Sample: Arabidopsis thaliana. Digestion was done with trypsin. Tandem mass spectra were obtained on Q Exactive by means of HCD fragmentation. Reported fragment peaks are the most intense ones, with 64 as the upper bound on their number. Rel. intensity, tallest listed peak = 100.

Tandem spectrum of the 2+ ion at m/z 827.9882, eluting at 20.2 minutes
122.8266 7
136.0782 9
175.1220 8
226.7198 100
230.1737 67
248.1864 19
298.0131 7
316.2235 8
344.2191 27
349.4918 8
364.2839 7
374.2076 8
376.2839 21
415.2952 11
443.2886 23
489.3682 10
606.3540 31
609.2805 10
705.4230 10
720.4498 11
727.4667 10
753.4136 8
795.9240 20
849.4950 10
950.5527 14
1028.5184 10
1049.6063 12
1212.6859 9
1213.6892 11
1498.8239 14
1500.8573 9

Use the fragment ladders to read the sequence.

Precursor record: m/z 827.9882 | charge 2+ | neutral mass 1653.962 Da.

Stepping through the y ions from the C-terminus, beginning from water plus a proton (19.018):
y1 376.2839: +357.2661 = K(+229.16)
y2 489.3682: +113.0843 = L/I
y ion 720.4498: +231.0816 = a gap (could be A + C(+57.02), in either order)
y ion 849.4950: +129.0452 = E
y ion 950.5527: +101.0577 = T
y ion 1212.6859: +262.1332 = a gap (could be V + Y, in either order)
MH+ - last y ion: 442.28 = a gap (could be G + R, or N + V, after taking off the terminal +229.16, in either order)

b ladder as read from the N-terminus, with a proton (1.007) as the base:
b1 344.2191: +343.2118 = N with the terminal +229.16
b2 443.2886: +99.0695 = V
b3 606.3540: +163.0654 = Y
b4 705.4230: +99.0690 = V

The steps fix (tmt)-NVYVTE<gap 231.0816>LK(tmt), where a mass stands for residues that they leave open. Mass does not tell L from I, so L stands for either.

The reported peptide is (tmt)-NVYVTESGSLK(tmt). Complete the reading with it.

SGS weighs 231.086, for the gap of 231.0816.
Total: 1653.934 Da calculated, 1653.962 Da from the precursor.

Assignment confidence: very strong, 99%
Fragment matches: 136.0782 (imm. Y); 230.1737 (cleaved tag); 316.2235 (a1); 344.2191 (b1); 376.2839 (y1); 415.2952 (a2); 443.2886 (b2); 489.3682 (y2); 606.3540 (b3); 705.4230 (b4); 720.4498 (y5); 849.4950 (y6); 950.5527 (y7); 1212.6859 (y9); 1213.6892 (y9+i)